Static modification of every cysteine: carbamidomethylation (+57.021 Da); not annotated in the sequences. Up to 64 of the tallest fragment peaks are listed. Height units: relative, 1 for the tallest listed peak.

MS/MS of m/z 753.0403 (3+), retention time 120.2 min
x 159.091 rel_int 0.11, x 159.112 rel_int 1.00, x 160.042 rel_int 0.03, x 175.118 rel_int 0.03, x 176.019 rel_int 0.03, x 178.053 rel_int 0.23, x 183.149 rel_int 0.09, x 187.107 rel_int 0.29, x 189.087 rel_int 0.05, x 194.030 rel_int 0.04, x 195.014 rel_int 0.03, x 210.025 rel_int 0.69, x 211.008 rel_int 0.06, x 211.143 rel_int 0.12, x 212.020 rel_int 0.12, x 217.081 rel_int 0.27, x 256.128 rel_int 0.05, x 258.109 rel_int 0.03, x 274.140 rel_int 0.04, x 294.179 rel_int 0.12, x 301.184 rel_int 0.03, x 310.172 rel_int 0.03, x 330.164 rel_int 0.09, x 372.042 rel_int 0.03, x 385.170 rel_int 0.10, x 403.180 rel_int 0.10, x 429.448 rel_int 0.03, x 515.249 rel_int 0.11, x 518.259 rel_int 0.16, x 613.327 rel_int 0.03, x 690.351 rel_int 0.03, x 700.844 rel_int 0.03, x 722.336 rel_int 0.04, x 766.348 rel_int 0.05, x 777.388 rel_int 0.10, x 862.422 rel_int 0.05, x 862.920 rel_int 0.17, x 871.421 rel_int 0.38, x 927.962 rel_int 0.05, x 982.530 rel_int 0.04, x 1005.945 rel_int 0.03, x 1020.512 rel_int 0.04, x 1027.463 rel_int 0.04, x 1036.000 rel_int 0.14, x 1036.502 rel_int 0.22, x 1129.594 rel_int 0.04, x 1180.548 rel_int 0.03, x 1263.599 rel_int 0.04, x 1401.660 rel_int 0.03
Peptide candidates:
1) SVSELPIMHQ[Ammonia-loss]DW[Oxidation]LNGKEFK (prob. 0.35)
Observed mass: 2256.099 Da
Interpreted peaks: imm. W = 159.091 | a2 = 159.112 | internal-LP-CO = 183.149 | b2 = 187.107 | internal-SE-CO = 189.087 | internal-LP = 211.143 | internal-SE = 217.081 | b3-H2O = 256.128 | b3 = 274.140 | y2 = 294.179 | internal-SEL = 330.164 | b4-H2O = 385.170 | b4 = 403.180 | b6 = 613.327 | y11++ = 700.844 | y12++ = 766.348 | y14-H2O++ = 862.422 | y14-NH3++ = 862.920 | y14++ = 871.421 | y15++ = 927.962 | y8-NH3 = 1020.512 | y17++ = 1036.000 | y17++ M+1 = 1036.502 | y10 = 1263.599

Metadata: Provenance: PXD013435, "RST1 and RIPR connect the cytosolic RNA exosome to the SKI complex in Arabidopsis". Species sampled: Arabidopsis thaliana. Flower buds lysed in Tris/NaCl/Triton buffer; anti-GFP (or anti-HA control) magnetic microbead IP on MACS columns; on-bead elution, trypsin digestion; nanoLC-MS/MS on EASY-nLC 1000 with Q Exactive Plus. The sample: strain: Col-0; material: flower buds. Proteolysis was carried out with trypsin.